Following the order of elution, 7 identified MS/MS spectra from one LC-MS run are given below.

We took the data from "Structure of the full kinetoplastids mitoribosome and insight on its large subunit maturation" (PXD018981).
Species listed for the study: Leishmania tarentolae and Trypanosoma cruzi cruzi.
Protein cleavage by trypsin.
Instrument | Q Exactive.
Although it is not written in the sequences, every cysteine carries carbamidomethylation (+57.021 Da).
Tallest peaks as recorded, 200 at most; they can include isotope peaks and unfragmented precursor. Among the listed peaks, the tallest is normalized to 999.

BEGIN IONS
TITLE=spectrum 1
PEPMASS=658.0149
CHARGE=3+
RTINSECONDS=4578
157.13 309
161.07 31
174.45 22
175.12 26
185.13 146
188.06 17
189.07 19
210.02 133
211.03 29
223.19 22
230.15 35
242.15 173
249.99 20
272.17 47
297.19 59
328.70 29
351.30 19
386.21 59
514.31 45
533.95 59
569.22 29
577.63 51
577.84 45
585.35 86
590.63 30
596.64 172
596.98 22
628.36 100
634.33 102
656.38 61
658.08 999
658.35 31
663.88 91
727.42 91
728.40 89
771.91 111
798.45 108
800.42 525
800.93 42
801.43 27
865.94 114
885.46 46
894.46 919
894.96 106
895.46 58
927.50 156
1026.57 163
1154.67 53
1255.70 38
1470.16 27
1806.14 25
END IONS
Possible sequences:
* ALGMGSEATKVEAAAAKNPR (0.99)
Labelled peaks: 157.13 = a2; 161.07 = internal GM-28; 175.12 = y1; 185.13 = b2; 189.07 = internal GM; 230.15 = internal TK; 242.15 = b3; 272.17 = y2; 328.70 = y6^2+; 386.21 = y3; 514.31 = y4; 577.63 = y17^3+; 577.84 = y11^2+; 585.35 = y5; 596.64 = y18^3+; 596.98 = y18^3+ isotope; 628.36 = y12^2+; 634.33 = y19^3+; 656.38 = y6; 663.88 = y13^2+; 727.42 = y7; 728.40 = y14^2+; 771.91 = y15^2+; 800.42 = y16^2+; 800.93 = y16^2+ isotope; 801.43 = y16^2+ 2nd isotope; 865.94 = y17^2+; 894.46 = y18^2+; 894.96 = y18^2+ isotope; 895.46 = y18^2+ 2nd isotope; 927.50 = y9; 1026.57 = y10; 1154.67 = y11; 1255.70 = y12

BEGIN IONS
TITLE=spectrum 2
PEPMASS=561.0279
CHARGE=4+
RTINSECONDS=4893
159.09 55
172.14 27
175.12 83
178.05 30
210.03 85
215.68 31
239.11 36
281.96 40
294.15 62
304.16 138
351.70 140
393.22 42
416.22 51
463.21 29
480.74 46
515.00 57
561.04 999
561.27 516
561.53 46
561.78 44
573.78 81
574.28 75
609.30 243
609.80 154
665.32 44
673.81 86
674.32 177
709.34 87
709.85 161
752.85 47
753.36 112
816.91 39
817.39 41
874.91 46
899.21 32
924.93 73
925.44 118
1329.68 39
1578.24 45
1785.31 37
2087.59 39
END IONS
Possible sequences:
* VGVHTDKSAEAWEEIREER (0.99)
Labelled peaks: 159.09 = W immonium; 175.12 = y1; 239.11 = internal HT; 294.15 = internal GVH; 304.16 = y2; 351.70 = y5^2+; 393.22 = b4; 416.22 = y6^2+; 480.74 = y7^2+; 573.78 = y8^2+; 609.30 = b6; 665.32 = y10-17^2+; 673.81 = y10^2+; 709.34 = y11^2+; 752.85 = y12^2+; 816.91 = y13^2+; 924.93 = y15^2+; 925.44 = y15^2+ isotope

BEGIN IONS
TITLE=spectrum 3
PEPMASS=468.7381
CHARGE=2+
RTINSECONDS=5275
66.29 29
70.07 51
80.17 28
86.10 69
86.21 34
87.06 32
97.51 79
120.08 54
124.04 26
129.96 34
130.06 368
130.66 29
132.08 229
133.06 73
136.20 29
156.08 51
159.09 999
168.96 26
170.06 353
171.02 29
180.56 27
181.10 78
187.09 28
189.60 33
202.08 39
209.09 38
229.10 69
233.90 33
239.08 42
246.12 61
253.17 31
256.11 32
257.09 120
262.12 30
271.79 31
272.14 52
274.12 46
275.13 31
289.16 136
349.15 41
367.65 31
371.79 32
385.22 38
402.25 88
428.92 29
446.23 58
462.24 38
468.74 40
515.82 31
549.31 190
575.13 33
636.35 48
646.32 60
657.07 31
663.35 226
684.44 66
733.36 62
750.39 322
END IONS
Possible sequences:
* WSNFLRN (0.99)
Species: Trypanosoma cruzi
Labelled peaks: 86.10 = L/I immonium; 87.06 = N immonium; 120.08 = F immonium; 133.06 = y1; 159.09 = W immonium; 202.08 = internal SN; 246.12 = a2; 256.11 = b2-18; 262.12 = internal NF; 272.14 = y2-17; 274.12 = b2; 289.16 = y2; 349.15 = internal SNF; 385.22 = y3-17; 402.25 = y3; 468.74 = prec^2+; 549.31 = y4; 646.32 = y5-17; 663.35 = y5; 733.36 = y6-17; 750.39 = y6

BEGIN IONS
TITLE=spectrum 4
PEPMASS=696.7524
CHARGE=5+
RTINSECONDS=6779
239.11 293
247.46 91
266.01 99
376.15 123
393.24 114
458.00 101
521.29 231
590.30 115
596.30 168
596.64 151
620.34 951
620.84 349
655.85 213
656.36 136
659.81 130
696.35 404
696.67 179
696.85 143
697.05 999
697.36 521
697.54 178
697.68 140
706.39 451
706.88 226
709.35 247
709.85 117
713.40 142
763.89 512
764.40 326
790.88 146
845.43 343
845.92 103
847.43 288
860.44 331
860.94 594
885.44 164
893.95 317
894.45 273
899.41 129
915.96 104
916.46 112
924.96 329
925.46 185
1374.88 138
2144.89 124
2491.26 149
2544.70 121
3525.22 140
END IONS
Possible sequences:
* SGKPSDTPEYKQVYLPYDTAPTPLELERER (0.90)
Labelled peaks: 376.15 = internal PYD; 521.29 = y8^2+; 596.30 = y15^3+; 620.34 = y10^2+; 620.84 = y10^2+ isotope; 655.85 = y11^2+; 656.36 = y11^2+ isotope; 706.39 = y12^2+; 706.88 = y12^2+ isotope; 709.35 = b13^2+; 709.85 = b13^2+ isotope; 763.89 = y13^2+; 764.40 = y13^2+ isotope; 790.88 = b14^2+; 845.43 = y14^2+; 845.92 = y14^2+ isotope; 847.43 = b15^2+; 885.44 = y15-17^2+; 893.95 = y15^2+; 894.45 = y15^2+ isotope; 899.41 = b9

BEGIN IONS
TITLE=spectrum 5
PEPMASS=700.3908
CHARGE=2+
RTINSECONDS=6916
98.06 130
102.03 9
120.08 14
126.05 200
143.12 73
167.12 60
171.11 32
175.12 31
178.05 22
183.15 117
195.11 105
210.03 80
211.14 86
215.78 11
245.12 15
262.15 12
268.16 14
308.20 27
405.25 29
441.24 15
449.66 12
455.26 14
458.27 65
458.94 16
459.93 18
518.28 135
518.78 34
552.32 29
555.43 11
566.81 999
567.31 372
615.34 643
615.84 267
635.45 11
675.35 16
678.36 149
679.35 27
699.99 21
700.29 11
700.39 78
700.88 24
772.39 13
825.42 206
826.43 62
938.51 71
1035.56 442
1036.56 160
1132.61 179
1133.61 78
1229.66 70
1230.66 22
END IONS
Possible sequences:
* AVPPPLFGYPVSR (0.99)
Labelled peaks: 120.08 = F immonium; 143.12 = a2; 167.12 = internal PP-28; 171.11 = b2; 175.12 = y1; 183.15 = internal PL-28; 195.11 = internal PP; 211.14 = internal PL; 245.12 = y2-17; 262.15 = y2; 268.16 = b3; 308.20 = internal PPL; 405.25 = internal PPPL; 441.24 = y4-17; 455.26 = internal PPLF; 458.27 = y4; 518.28 = y9^2+; 518.78 = y9^2+ isotope; 552.32 = internal PPPLF; 566.81 = y10^2+; 567.31 = y10^2+ isotope; 615.34 = y11^2+; 615.84 = y11^2+ isotope; 675.35 = internal PPLFGY; 678.36 = y6; 825.42 = y7; 826.43 = y7 isotope; 938.51 = y8; 1035.56 = y9; 1036.56 = y9 isotope; 1132.61 = y10; 1133.61 = y10 isotope; 1229.66 = y11; 1230.66 = y11 isotope

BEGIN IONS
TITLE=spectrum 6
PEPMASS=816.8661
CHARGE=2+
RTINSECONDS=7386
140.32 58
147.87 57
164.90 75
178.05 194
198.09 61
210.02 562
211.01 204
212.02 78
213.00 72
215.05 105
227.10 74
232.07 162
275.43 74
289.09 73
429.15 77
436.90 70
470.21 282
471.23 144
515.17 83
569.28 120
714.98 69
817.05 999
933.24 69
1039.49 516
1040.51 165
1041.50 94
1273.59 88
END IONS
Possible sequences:
* ACQSFPEMLVCYK (0.90)
Labelled peaks: 232.07 = b2; 429.15 = b4-18; 470.21 = y3; 471.23 = internal PEML; 569.28 = y4; 1039.49 = y8; 1273.59 = y10

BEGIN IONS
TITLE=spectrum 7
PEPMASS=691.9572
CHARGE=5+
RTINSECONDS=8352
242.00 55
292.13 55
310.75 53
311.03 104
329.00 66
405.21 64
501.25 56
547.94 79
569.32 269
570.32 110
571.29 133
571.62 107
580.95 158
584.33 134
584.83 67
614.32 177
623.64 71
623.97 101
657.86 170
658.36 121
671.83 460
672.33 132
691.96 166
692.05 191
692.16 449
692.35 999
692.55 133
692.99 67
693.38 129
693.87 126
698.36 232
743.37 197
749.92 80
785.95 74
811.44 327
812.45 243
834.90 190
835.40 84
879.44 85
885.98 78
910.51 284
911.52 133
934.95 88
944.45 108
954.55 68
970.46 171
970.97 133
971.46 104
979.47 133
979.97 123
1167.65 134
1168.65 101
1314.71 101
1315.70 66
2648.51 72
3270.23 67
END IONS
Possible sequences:
* RNETLEKGEGIDWGTAEALAFGSLVLEGTHVR (0.90)
Labelled peaks: 292.13 = internal FGS; 405.21 = internal FGSL; 501.25 = b4; 569.32 = y5; 584.33 = y11^2+; 584.83 = y11^2+ isotope; 614.32 = b5; 657.86 = y12^2+; 658.36 = y12^2+ isotope; 671.83 = b12^2+; 672.33 = b12^2+ isotope; 691.96 = prec^5+; 692.16 = prec^5+ isotope; 692.35 = prec^5+ 2nd isotope; 692.55 = prec^5+ 3rd isotope; 698.36 = y6; 743.37 = b6; 749.92 = y14^2+; 811.44 = y7; 812.45 = y7 isotope; 834.90 = b15-18^2+; 835.40 = b15-18^2+ isotope; 879.44 = b16^2+; 910.51 = y8; 911.52 = y8 isotope; 934.95 = b17-18^2+; 970.46 = b18-18^2+; 970.97 = b18-18^2+ isotope; 971.46 = b18-18^2+ 2nd isotope; 979.47 = b18^2+; 979.97 = b18^2+ isotope; 1167.65 = y11; 1168.65 = y11 isotope; 1314.71 = y12